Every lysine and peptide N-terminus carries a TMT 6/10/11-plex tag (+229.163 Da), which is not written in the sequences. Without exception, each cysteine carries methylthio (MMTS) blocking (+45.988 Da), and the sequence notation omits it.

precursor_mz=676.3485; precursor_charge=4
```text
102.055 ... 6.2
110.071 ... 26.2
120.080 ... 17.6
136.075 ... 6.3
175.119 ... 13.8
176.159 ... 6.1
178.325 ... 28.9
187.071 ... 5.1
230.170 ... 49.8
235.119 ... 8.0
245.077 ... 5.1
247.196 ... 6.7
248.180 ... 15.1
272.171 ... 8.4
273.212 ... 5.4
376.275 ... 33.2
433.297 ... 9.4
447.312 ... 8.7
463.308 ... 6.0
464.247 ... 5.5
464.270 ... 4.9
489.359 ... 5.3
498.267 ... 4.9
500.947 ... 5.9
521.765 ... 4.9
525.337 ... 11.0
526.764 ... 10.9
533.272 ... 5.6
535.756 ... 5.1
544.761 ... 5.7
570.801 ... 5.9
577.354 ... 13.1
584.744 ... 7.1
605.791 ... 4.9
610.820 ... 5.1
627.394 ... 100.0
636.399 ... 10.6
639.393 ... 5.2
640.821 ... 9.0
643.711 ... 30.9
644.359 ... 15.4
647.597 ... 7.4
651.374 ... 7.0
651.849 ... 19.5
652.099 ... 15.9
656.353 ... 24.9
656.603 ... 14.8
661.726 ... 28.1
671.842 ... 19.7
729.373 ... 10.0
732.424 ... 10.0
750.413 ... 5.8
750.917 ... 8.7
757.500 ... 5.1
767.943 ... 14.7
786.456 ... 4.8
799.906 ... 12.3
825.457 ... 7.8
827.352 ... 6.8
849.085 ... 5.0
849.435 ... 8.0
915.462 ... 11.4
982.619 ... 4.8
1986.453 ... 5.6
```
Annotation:
mz,ion
175.12,y1
525.34,y7^2
639.39,y9^2
732.42,y11^2
767.94,y12^2
825.46,y13^2
584.74,b8^2
827.35,b13^2
535.76,b8-98^2
651.85,p-98^4
671.84,p-18^4
102.06,Imm-E
120.08,Imm-F
230.17,whole tag
652.10,p-98^4 isotope
Hits:
* RS(ph)GEGQEDAGELDFSGLLKR	very likely, 90%
Modified residues: phosphorylation on S2 | Chemical formula: C106[13C]8H187N30[15N]2O41P | Error: +6.3 ppm | Explained intensity: 26% | Bond coverage: 6 of 19 | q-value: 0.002 | Source protein: Myosin-binding protein C, slow-type (Mybpc1, A0A571BEN1) | Position in protein: 164-183 | Species: Mus musculus

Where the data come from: The sample analysed here came from Mus musculus. Experimental condition: strain: C57BL/6J; material: quadriceps muscle; extract: TiO2 phosphopeptide enrichment (acetyl-lysine flow-through); sex: female; mixed groups: young, aged, aged + Corylin, pooled reference. Digest: trypsin. Measured on Orbitrap Fusion Lumos.